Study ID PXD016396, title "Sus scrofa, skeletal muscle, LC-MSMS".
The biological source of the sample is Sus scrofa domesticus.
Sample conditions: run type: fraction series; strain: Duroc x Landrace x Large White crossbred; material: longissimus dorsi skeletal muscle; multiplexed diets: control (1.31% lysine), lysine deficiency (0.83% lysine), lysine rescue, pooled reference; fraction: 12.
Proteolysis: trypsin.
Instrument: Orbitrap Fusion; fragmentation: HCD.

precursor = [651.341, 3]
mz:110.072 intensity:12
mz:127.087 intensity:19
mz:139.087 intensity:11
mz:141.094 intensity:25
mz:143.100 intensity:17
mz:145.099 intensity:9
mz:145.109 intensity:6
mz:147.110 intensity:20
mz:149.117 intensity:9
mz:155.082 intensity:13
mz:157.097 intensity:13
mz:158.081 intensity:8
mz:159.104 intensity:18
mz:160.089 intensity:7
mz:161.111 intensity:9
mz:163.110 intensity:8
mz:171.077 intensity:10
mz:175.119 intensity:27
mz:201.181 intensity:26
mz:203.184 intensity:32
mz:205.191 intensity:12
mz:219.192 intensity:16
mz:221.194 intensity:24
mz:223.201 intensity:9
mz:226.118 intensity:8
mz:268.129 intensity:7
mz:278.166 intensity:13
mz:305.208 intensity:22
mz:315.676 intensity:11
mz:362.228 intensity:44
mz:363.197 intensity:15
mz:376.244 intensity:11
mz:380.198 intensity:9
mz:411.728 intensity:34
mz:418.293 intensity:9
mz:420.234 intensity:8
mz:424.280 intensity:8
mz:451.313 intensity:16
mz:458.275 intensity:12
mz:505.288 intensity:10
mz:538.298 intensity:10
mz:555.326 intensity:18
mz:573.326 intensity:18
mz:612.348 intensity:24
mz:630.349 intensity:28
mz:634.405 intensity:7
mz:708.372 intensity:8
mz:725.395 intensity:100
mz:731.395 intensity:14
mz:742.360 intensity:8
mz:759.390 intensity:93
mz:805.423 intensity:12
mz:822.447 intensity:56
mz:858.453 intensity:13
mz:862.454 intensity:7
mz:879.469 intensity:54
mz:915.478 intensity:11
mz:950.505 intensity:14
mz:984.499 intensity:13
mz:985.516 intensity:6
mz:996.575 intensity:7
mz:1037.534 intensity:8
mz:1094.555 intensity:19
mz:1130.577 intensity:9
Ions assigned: y1 (175.119); y4 (458.275); y5 (555.326); y5 2+ (278.166); y6 (612.348); y7 (725.395); y7 2+ (363.197); y8 (822.447); y8 2+ (411.728); y9 (879.469); y10 (950.505); y11 (1037.534); y12 (1094.555); b1 (362.228); b3 (573.326); b4 (630.349); b5 (759.390); b6 (858.453); b7 (915.478); b10 (1130.577); y5-NH3 (538.298); y7-NH3 (708.372); y8-NH3 (805.423); y9-NH3 (862.454); b5-NH3 (742.360); b8-H2O (984.499); a5 (731.395); internal GP-CO (127.087); internal GP (155.082); internal VG (157.097); internal P(+15.99)G (171.077); internal AGP (226.118); internal GPP(+15.99) (268.129)
Likeliest peptide: (+304.21)-GPNGEVGSAGPP(+15.99)GPP(+15.99)GLR, probability 0.75 / something else, probability 0.25